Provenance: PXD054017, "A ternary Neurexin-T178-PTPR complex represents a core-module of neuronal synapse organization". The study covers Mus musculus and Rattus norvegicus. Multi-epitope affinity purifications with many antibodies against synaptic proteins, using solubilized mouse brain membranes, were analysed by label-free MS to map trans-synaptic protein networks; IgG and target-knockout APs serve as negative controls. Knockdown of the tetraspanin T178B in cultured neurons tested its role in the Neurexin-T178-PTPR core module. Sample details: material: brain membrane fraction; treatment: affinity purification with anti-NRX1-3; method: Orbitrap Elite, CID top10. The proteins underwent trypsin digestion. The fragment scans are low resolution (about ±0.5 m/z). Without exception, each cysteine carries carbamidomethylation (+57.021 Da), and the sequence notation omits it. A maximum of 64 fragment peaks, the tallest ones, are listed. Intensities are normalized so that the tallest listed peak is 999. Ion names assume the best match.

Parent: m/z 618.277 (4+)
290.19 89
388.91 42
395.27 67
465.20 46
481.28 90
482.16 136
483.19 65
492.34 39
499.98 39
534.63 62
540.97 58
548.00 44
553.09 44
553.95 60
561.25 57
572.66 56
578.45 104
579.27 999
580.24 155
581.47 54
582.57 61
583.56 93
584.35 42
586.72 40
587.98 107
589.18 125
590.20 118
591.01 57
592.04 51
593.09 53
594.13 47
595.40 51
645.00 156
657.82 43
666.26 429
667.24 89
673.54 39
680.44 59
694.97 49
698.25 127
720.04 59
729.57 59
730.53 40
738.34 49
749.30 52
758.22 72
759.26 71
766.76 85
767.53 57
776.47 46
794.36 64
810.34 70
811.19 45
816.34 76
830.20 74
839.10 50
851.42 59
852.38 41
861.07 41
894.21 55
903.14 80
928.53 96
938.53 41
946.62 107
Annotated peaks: y5++ at 290.19, y3 at 395.27, y4 at 482.16, y5 at 579.27, y5 13C at 580.24, y6 at 666.26, y6 13C at 667.24, b8 at 698.25, b16++ at 738.34, b17++ at 766.76, y7 at 794.36, y8 at 851.42, b20++ at 903.14, b21++ at 946.62
Candidate peptides:
1. HGSGSGQSPGHGQ(deam)RGSGSGQSPSYGR [70%]
2. HGSGSGQSPGHGQR(cit)GSGSGQSPSYGR [15%]
These differ only in where the modification sits.
Source protein: Hornerin (HRNR, Q86YZ3)
Position in protein: 883-908
Protein's organism: Homo sapiens